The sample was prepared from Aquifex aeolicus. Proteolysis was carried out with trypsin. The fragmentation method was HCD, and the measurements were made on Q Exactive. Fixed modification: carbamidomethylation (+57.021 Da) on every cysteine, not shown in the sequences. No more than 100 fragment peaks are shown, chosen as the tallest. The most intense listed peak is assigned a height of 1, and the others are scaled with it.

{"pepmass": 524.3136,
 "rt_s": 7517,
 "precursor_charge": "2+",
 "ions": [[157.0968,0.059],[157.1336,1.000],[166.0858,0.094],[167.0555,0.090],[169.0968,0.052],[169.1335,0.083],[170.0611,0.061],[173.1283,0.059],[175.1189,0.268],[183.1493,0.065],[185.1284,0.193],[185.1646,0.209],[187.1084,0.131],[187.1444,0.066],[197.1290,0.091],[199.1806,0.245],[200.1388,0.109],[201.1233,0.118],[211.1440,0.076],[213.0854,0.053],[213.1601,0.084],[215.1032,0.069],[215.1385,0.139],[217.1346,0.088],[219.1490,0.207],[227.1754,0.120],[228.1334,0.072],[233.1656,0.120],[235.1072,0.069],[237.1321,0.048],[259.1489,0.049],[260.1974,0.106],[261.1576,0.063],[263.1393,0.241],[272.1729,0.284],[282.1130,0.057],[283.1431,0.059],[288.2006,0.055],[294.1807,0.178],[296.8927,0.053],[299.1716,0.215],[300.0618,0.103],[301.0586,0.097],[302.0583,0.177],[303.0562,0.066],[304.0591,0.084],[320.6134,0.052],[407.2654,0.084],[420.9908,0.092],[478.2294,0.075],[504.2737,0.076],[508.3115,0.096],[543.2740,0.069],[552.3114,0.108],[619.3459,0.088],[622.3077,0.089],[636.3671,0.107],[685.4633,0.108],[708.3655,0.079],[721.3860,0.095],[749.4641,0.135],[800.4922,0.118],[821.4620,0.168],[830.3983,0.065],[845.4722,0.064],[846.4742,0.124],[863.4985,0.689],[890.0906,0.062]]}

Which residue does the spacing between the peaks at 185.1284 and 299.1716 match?
Measured gap 114.0432 versus residue mass 114.0429: a match to asparagine (N).

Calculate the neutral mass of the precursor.
1046.613 Da, calculated as (m/z − 1.00728) × 2.

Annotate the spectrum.
  294.18 y2 +FK
  407.27 y3 +L
  508.31 y4 +T
  636.37 y5 +Q
  863.50 y7 +NL
  185.13 b2 +AI
  299.17 b3 +N
  619.35 y5-NH3
  846.47 y7-NH3
  157.13 a2

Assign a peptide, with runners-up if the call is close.
AINLQTLFK
Confidence in the match: confident, 99%

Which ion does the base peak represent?
The peak at m/z 157.1336 is assigned to a2, which represents the first 2 residues (AI), charge 1+, minus CO.

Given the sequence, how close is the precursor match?
The calculated m/z is 524.3135, so the error is +0.2 ppm.

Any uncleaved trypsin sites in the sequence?
The peptide contains none.